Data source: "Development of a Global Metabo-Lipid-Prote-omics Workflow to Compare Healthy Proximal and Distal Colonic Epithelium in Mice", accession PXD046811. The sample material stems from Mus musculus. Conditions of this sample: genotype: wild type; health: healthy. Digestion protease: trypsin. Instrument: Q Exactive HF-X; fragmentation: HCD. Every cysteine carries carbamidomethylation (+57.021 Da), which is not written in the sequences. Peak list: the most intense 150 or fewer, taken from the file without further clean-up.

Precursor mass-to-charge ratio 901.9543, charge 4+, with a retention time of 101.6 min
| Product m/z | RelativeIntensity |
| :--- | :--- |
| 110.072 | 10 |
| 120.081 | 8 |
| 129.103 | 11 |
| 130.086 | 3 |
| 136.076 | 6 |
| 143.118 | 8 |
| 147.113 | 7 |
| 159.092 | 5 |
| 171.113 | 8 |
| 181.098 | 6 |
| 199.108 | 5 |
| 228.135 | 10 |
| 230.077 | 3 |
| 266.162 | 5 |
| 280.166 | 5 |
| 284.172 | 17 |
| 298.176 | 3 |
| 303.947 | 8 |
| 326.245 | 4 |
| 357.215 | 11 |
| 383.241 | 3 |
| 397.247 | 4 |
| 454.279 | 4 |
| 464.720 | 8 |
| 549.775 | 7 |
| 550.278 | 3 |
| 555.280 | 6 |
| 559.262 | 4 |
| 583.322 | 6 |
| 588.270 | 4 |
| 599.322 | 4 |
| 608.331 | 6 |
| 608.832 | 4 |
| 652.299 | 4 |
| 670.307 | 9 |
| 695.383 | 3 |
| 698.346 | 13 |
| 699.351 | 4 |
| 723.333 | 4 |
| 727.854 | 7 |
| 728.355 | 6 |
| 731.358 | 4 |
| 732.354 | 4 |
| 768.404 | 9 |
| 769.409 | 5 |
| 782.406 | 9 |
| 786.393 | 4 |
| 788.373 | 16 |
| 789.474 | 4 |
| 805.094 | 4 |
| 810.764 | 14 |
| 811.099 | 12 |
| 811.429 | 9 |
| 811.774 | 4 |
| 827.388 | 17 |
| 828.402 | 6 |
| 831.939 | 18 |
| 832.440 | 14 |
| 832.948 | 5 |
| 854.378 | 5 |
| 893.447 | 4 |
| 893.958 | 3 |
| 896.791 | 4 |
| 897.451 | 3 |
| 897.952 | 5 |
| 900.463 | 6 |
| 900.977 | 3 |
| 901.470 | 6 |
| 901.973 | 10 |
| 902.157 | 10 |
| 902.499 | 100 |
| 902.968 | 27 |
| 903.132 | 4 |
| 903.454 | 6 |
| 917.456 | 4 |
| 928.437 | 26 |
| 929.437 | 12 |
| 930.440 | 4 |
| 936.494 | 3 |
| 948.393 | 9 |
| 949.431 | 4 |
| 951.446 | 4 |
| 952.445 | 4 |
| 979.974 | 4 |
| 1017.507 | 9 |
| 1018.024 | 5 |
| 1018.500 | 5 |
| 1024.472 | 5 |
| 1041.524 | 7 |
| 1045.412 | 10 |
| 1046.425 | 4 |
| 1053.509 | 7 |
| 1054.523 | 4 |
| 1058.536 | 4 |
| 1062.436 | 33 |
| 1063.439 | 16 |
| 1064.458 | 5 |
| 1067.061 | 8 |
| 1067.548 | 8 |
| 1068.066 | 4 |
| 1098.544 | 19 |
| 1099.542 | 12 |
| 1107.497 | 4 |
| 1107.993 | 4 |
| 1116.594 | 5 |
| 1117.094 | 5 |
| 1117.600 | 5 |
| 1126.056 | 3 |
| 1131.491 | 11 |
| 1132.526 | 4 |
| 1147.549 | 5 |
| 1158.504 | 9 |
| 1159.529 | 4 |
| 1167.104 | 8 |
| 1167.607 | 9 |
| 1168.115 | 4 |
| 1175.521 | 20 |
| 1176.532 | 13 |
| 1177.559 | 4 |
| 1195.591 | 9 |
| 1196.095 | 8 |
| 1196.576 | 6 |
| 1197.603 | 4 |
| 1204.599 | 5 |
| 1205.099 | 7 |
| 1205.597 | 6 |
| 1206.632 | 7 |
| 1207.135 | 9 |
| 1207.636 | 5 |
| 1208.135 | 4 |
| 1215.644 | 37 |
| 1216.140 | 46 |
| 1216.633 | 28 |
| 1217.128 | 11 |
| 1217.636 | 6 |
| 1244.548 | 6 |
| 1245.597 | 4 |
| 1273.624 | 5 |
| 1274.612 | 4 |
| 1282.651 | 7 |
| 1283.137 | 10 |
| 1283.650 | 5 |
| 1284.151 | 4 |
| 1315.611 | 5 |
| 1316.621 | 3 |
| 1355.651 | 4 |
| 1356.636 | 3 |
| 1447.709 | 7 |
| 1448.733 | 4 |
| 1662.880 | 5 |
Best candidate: [-17.0265]-QDSKLDYDNIPTVVFSHPPIGTVGLTEDEAVHK
Confidence: 99%
Molecular formula: C161H246N40O54; Theoretical neutral mass: 3603.7733 Da; Share of listed intensity explained: 62%; Source protein: Glutathione reductase, mitochondrial (Gsr, P47791); Organism: Mus musculus; Observed mass: 3603.788 Da; Order not shown by the fragments: Q1-L5, Y7-D8, F15-H17, P18-T22
Explained peaks: 1216.140: y23^2 isotope, 1215.644: y23^2, 1062.436: b9, 1216.633: y23^2 2nd isotope, 928.437: y8, 1175.521: b10, 1098.544: y10, 831.939: y16^2, 284.172: y2, 827.388: y7, 1063.439: b9 isotope, 832.440: y16^2 isotope, 810.764: y23^3, 1176.532: b10 isotope, 698.346: y6, 929.437: y8 isotope, 811.099: y23^3 isotope, 1099.542: y10 isotope, 1217.128: y23^2 3rd isotope, 129.103: y1-H2O, 357.215: int. KLD, 1045.412: b9-NH3, 228.135: int. NI, 110.072: H immonium, 1207.135: y23-H2O^2 isotope, 1195.591: b22-H2O^2, 1158.504: b10-NH3, 811.429: y23^3 2nd isotope, 670.307: b6, 1167.607: y22^2 isotope, 1017.507: y19^2, 948.393: b8, 1196.095: b22-H2O^2 isotope, 464.720: y8^2, 143.118: int. IG-CO, 1167.104: y22^2, 171.113: int. IG, 120.081: F immonium, 1067.061: y20^2, 549.775: y10^2, 1206.632: y23-H2O^2, 147.113: y1, 1205.099: b22^2 isotope, 1282.651: b24^2, 727.854: b13-H2O^2, 1041.524: y9, 583.322: y5, 136.076: Y immonium, 1205.597: b22^2 2nd isotope, 181.098: int. PT-H2O, 728.355: b13-H2O^2 isotope, 555.280: b5, 199.108: int. PT, 832.948: y16^2 2nd isotope, 1207.636: y23-H2O^2 2nd isotope, 266.162: y2-H2O, 1117.094: y21^2 isotope, 1116.594: y21^2, 1662.880: y16, 1204.599: b22^2, 280.166: int. PTV-H2O, 1117.600: y21^2 2nd isotope, 1273.624: b24-H2O^2, 397.247: int. PTVV, 1208.135: y23-H2O^2 3rd isotope, 786.393: b14^2, 930.440: y8 2nd isotope, 1245.597: b23-NH3^2, 1168.115: y22^2 2nd isotope, 1197.603: y11, 454.279: y4, 652.299: b6-H2O, 599.322: y11^2, 1058.536: y20-NH3^2, 699.351: y6 isotope, 588.270: b10^2, 130.086: y1-NH3, 298.176: int. PTV, 383.241: y3, 550.278: y10^2 isotope, 230.077: int. DN, 897.451: parent-H2O^4